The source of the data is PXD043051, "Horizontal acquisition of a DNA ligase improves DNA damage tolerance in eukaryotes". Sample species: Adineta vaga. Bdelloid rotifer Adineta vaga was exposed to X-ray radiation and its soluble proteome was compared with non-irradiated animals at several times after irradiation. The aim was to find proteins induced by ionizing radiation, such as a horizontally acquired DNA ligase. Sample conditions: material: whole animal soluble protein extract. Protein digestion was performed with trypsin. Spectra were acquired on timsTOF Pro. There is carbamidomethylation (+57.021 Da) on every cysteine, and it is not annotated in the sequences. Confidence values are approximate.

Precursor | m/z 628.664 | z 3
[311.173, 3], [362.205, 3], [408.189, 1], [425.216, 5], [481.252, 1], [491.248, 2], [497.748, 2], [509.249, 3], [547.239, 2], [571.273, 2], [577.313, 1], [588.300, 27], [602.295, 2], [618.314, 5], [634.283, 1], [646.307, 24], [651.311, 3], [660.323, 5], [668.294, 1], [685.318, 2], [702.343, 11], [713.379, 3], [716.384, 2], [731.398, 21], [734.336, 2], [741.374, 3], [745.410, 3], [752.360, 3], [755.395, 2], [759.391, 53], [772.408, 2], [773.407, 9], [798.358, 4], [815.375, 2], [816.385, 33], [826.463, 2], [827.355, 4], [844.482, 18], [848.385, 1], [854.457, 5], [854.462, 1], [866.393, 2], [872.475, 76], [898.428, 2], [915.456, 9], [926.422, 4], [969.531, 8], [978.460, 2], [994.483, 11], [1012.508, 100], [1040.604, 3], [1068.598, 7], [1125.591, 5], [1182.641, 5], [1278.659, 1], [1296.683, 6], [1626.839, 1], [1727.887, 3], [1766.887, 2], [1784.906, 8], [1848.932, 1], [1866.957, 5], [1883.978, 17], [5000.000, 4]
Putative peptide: VGTNHHLIPVNNPETNK, very high, 99%
PTMs: none
Elemental formula: C81H130N26O26
Calculated monoisotopic mass: 1882.9650 Da
Cleavages seen: 13 of 16
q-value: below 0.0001
Precursor neutral mass: 1882.970 Da
Marked peaks:
311.173	int PVN
362.205	y3
425.216	int PVNN
481.252	a5
491.248	y4
497.748	y9-H2O(2+)
509.249	b5
571.273	y5-NH3
588.300	y5
618.314	a6
646.307	b6
651.311	int PVNNPE
685.318	y6-NH3
702.343	y6
731.398	a7
741.374	b7-H2O
759.391	b7
816.385	y7
844.482	a8
854.462	b8-H2O
872.475	b8
898.428	y8-NH3
915.456	y8
969.531	b9
1012.508	y9
1040.604	a10
1068.598	b10
1125.591	y10
1182.641	b11
1296.683	b12
1626.839	y14
1727.887	y15
1766.887	y16-H2O
1784.906	y16
1883.978	precursor